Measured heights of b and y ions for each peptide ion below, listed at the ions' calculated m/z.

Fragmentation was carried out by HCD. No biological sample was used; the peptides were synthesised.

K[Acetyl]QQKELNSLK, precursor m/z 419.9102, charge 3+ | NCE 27
productMz: 147.113; h: 559; annotation: y1
productMz: 260.197; h: 180; annotation: y2
productMz: 278.166; h: 60; annotation: b4^2
productMz: 287.682; h: 50; annotation: y5^2
productMz: 299.171; h: 669; annotation: b2
productMz: 342.687; h: 480; annotation: b5^2
productMz: 347.229; h: 350; annotation: y3
productMz: 399.229; h: 190; annotation: b6^2
productMz: 416.250; h: 310; annotation: y7^2
productMz: 427.230; h: 350; annotation: b3
productMz: 456.251; h: 110; annotation: b7^2
productMz: 461.272; h: 999; annotation: y4
productMz: 480.280; h: 270; annotation: y8^2
productMz: 499.767; h: 250; annotation: b8^2
productMz: 544.309; h: 220; annotation: y9^2
productMz: 555.325; h: 150; annotation: b4
productMz: 574.356; h: 879; annotation: y5
productMz: 684.367; h: 529; annotation: b5
productMz: 703.398; h: 589; annotation: y6
productMz: 797.452; h: 100; annotation: b6
productMz: 831.493; h: 80; annotation: y7
productMz: 998.527; h: 90; annotation: b8

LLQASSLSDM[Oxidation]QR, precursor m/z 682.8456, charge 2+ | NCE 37
productMz: 175.119; h: 430; annotation: y1
productMz: 227.175; h: 799; annotation: b2
productMz: 303.178; h: 215; annotation: y2
productMz: 355.234; h: 630; annotation: b3
productMz: 383.182; h: 46; annotation: y6^2
productMz: 426.271; h: 138; annotation: b4
productMz: 450.213; h: 538; annotation: y3
productMz: 470.214; h: 31; annotation: y8^2
productMz: 565.240; h: 246; annotation: y4
productMz: 652.272; h: 999; annotation: y5
productMz: 765.356; h: 323; annotation: y6
productMz: 852.388; h: 384; annotation: y7
productMz: 939.420; h: 707; annotation: y8
productMz: 1010.457; h: 553; annotation: y9
productMz: 1138.516; h: 154; annotation: y10

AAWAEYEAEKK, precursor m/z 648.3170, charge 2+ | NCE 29
productMz: 143.081; h: 110; annotation: b2
productMz: 147.113; h: 70; annotation: y1
productMz: 275.208; h: 150; annotation: y2
productMz: 329.161; h: 290; annotation: b3
productMz: 400.198; h: 120; annotation: b4
productMz: 404.250; h: 50; annotation: y3
productMz: 448.722; h: 20; annotation: y7^2
productMz: 475.287; h: 120; annotation: y4
productMz: 484.240; h: 60; annotation: y8^2
productMz: 529.241; h: 60; annotation: b5
productMz: 577.280; h: 559; annotation: y9^2
productMz: 604.330; h: 110; annotation: y5
productMz: 612.798; h: 160; annotation: y10^2
productMz: 692.304; h: 20; annotation: b6
productMz: 767.393; h: 390; annotation: y6
productMz: 821.346; h: 30; annotation: b7
productMz: 892.384; h: 20; annotation: b8
productMz: 896.436; h: 579; annotation: y7
productMz: 967.473; h: 999; annotation: y8
productMz: 1153.552; h: 220; annotation: y9
productMz: 1224.589; h: 20; annotation: y10

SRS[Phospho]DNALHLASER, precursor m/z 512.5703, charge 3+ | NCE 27
productMz: 175.119; h: 140; annotation: y1
productMz: 304.162; h: 20; annotation: y2
productMz: 356.690; h: 719; annotation: y6^2
productMz: 391.194; h: 130; annotation: y3
productMz: 413.233; h: 90; annotation: y7^2
productMz: 448.751; h: 20; annotation: y8^2
productMz: 462.231; h: 779; annotation: y4
productMz: 481.198; h: 320; annotation: b8^2
productMz: 505.773; h: 180; annotation: y9^2
productMz: 526.166; h: 50; annotation: b4
productMz: 537.740; h: 80; annotation: b9^2
productMz: 573.259; h: 20; annotation: b10^2
productMz: 575.315; h: 999; annotation: y5
productMz: 640.209; h: 80; annotation: b5
productMz: 711.246; h: 190; annotation: b6
productMz: 712.374; h: 549; annotation: y6
productMz: 824.330; h: 240; annotation: b7

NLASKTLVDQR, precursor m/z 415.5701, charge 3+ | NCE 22
productMz: 175.119; h: 40; annotation: y1
productMz: 209.606; h: 20; annotation: y3^2
productMz: 257.653; h: 10; annotation: b5^2
productMz: 259.140; h: 170; annotation: y4^2
productMz: 299.171; h: 70; annotation: b3
productMz: 303.178; h: 539; annotation: y2
productMz: 308.177; h: 30; annotation: b6^2
productMz: 315.682; h: 30; annotation: y5^2
productMz: 364.719; h: 100; annotation: b7^2
productMz: 366.206; h: 10; annotation: y6^2
productMz: 414.253; h: 40; annotation: b8^2
productMz: 418.204; h: 849; annotation: y3
productMz: 471.766; h: 10; annotation: b9^2
productMz: 473.769; h: 30; annotation: y8^2
productMz: 509.288; h: 40; annotation: y9^2
productMz: 514.298; h: 30; annotation: b5
productMz: 517.273; h: 999; annotation: y4
productMz: 565.830; h: 130; annotation: y10^2
productMz: 615.346; h: 190; annotation: b6
productMz: 630.357; h: 190; annotation: y5
productMz: 728.430; h: 250; annotation: b7
productMz: 731.405; h: 190; annotation: y6

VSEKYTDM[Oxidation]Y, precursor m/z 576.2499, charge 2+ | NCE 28
productMz: 182.081; h: 440; annotation: y1
productMz: 187.108; h: 400; annotation: b2
productMz: 316.150; h: 20; annotation: b3
productMz: 329.117; h: 250; annotation: y2
productMz: 412.195; h: 140; annotation: b7^2
productMz: 444.144; h: 90; annotation: y3
productMz: 444.245; h: 70; annotation: b4
productMz: 485.713; h: 240; annotation: b8^2
productMz: 526.716; h: 40; annotation: y8^2
productMz: 545.191; h: 70; annotation: y4
productMz: 607.309; h: 120; annotation: b5
productMz: 823.383; h: 569; annotation: b7
productMz: 836.349; h: 230; annotation: y6
productMz: 965.392; h: 579; annotation: y7
productMz: 970.419; h: 490; annotation: b8
productMz: 1052.424; h: 999; annotation: y8

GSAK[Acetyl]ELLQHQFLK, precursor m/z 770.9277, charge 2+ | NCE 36
productMz: 145.061; h: 180; annotation: b2
productMz: 147.113; h: 679; annotation: y1
productMz: 216.098; h: 100; annotation: b3
productMz: 260.197; h: 400; annotation: y2
productMz: 386.203; h: 390; annotation: b4
productMz: 407.265; h: 420; annotation: y3
productMz: 513.808; h: 30; annotation: y8^2
productMz: 515.246; h: 240; annotation: b5
productMz: 535.324; h: 529; annotation: y4
productMz: 628.330; h: 200; annotation: b6
productMz: 663.382; h: 130; annotation: y10^2
productMz: 672.383; h: 999; annotation: y5
productMz: 698.901; h: 30; annotation: y11^2
productMz: 741.414; h: 120; annotation: b7
productMz: 800.441; h: 430; annotation: y6
productMz: 869.473; h: 60; annotation: b8
productMz: 913.525; h: 809; annotation: y7
productMz: 1006.532; h: 120; annotation: b9
productMz: 1026.609; h: 789; annotation: y8
productMz: 1134.590; h: 170; annotation: b10
productMz: 1155.652; h: 759; annotation: y9
productMz: 1281.659; h: 110; annotation: b11
productMz: 1325.758; h: 140; annotation: y10
productMz: 1394.743; h: 30; annotation: b12

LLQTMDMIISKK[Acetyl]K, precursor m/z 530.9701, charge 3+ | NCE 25
productMz: 147.113; h: 10; annotation: y1
productMz: 227.175; h: 170; annotation: b2
productMz: 317.218; h: 10; annotation: y2
productMz: 323.218; h: 10; annotation: y5^2
productMz: 355.234; h: 30; annotation: b3
productMz: 445.281; h: 20; annotation: y7^2
productMz: 502.794; h: 40; annotation: y8^2
productMz: 532.345; h: 50; annotation: y4
productMz: 568.314; h: 80; annotation: y9^2
productMz: 618.838; h: 390; annotation: y10^2
productMz: 645.429; h: 70; annotation: y5
productMz: 682.867; h: 999; annotation: y11^2
productMz: 739.409; h: 250; annotation: y12^2
productMz: 758.513; h: 20; annotation: y6
productMz: 889.554; h: 20; annotation: y7
productMz: 1004.581; h: 20; annotation: y8
productMz: 1135.621; h: 20; annotation: y9

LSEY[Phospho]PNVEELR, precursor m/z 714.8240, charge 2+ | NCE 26
productMz: 175.119; h: 40; annotation: y1
productMz: 201.123; h: 60; annotation: b2
productMz: 288.203; h: 80; annotation: y2
productMz: 330.166; h: 70; annotation: b3
productMz: 417.246; h: 80; annotation: y3
productMz: 428.730; h: 90; annotation: y7^2
productMz: 546.288; h: 210; annotation: y4
productMz: 550.245; h: 90; annotation: y8^2
productMz: 573.196; h: 310; annotation: b4
productMz: 614.766; h: 180; annotation: y9^2
productMz: 645.357; h: 50; annotation: y5
productMz: 658.282; h: 360; annotation: y10^2
productMz: 759.400; h: 40; annotation: y6
productMz: 856.452; h: 999; annotation: y7
productMz: 883.360; h: 40; annotation: b7
productMz: 1012.402; h: 10; annotation: b8
productMz: 1099.482; h: 200; annotation: y8
productMz: 1141.445; h: 10; annotation: b9
productMz: 1228.525; h: 40; annotation: y9
productMz: 1315.557; h: 40; annotation: y10

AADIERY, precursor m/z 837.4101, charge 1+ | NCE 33
productMz: 182.081; h: 40; annotation: y1
productMz: 258.108; h: 519; annotation: b3
productMz: 338.182; h: 280; annotation: y2
productMz: 371.193; h: 120; annotation: b4
productMz: 467.225; h: 60; annotation: y3
productMz: 500.235; h: 60; annotation: b5
productMz: 580.309; h: 999; annotation: y4
productMz: 656.336; h: 220; annotation: b6
productMz: 695.336; h: 70; annotation: y5

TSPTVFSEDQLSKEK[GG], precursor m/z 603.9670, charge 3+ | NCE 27
productMz: 189.087; h: 330; annotation: b2
productMz: 261.156; h: 110; annotation: y1
productMz: 303.166; h: 10; annotation: y4^2
productMz: 359.708; h: 40; annotation: y5^2
productMz: 390.198; h: 70; annotation: y2
productMz: 423.738; h: 30; annotation: y6^2
productMz: 481.251; h: 30; annotation: y7^2
productMz: 486.256; h: 40; annotation: b5
productMz: 518.293; h: 110; annotation: y3
productMz: 545.772; h: 20; annotation: y8^2
productMz: 589.288; h: 50; annotation: y9^2
productMz: 605.325; h: 639; annotation: y4
productMz: 633.324; h: 40; annotation: b6
productMz: 662.823; h: 120; annotation: y10^2
productMz: 712.357; h: 70; annotation: y11^2
productMz: 718.409; h: 300; annotation: y5
productMz: 762.881; h: 60; annotation: y12^2
productMz: 811.407; h: 999; annotation: y13^2
productMz: 846.468; h: 50; annotation: y6
productMz: 854.923; h: 30; annotation: y14^2
productMz: 961.495; h: 70; annotation: y7
productMz: 1090.537; h: 30; annotation: y8
productMz: 1092.484; h: 20; annotation: b10
productMz: 1177.570; h: 60; annotation: y9
productMz: 1324.638; h: 60; annotation: y10
productMz: 1423.706; h: 20; annotation: y11

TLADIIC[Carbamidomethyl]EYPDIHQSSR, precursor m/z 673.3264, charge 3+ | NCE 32
productMz: 175.119; h: 40; annotation: y1
productMz: 215.139; h: 629; annotation: b2
productMz: 262.151; h: 30; annotation: y2
productMz: 286.176; h: 90; annotation: b3
productMz: 307.654; h: 50; annotation: y5^2
productMz: 349.183; h: 120; annotation: y3
productMz: 364.196; h: 60; annotation: y6^2
productMz: 401.203; h: 270; annotation: b4
productMz: 421.709; h: 20; annotation: y7^2
productMz: 470.236; h: 290; annotation: y8^2
productMz: 477.242; h: 170; annotation: y4
productMz: 514.287; h: 80; annotation: b5
productMz: 551.767; h: 200; annotation: y9^2
productMz: 614.300; h: 270; annotation: y5
productMz: 616.289; h: 40; annotation: y10^2
productMz: 696.304; h: 270; annotation: y11^2
productMz: 727.385; h: 240; annotation: y6
productMz: 752.846; h: 120; annotation: y12^2
productMz: 809.388; h: 20; annotation: y13^2
productMz: 842.411; h: 90; annotation: y7
productMz: 866.902; h: 20; annotation: y14^2
productMz: 902.420; h: 50; annotation: y15^2
productMz: 922.430; h: 50; annotation: b16^2
productMz: 939.464; h: 999; annotation: y8
productMz: 1102.528; h: 280; annotation: y9
productMz: 1231.570; h: 180; annotation: y10
productMz: 1391.601; h: 190; annotation: y11
productMz: 1504.685; h: 20; annotation: y12

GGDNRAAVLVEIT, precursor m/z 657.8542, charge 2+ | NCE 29
productMz: 120.066; h: 140; annotation: y1
productMz: 233.150; h: 340; annotation: y2
productMz: 362.192; h: 70; annotation: y3
productMz: 371.186; h: 90; annotation: b8^2
productMz: 427.728; h: 500; annotation: b9^2
productMz: 461.261; h: 20; annotation: y4
productMz: 477.262; h: 390; annotation: b10^2
productMz: 500.221; h: 30; annotation: b5
productMz: 541.783; h: 260; annotation: b11^2
productMz: 571.258; h: 20; annotation: b6
productMz: 598.325; h: 20; annotation: b12^2
productMz: 642.295; h: 110; annotation: b7
productMz: 741.364; h: 400; annotation: b8
productMz: 854.448; h: 589; annotation: b9
productMz: 953.516; h: 410; annotation: b10
productMz: 1082.559; h: 999; annotation: b11
productMz: 1195.643; h: 20; annotation: b12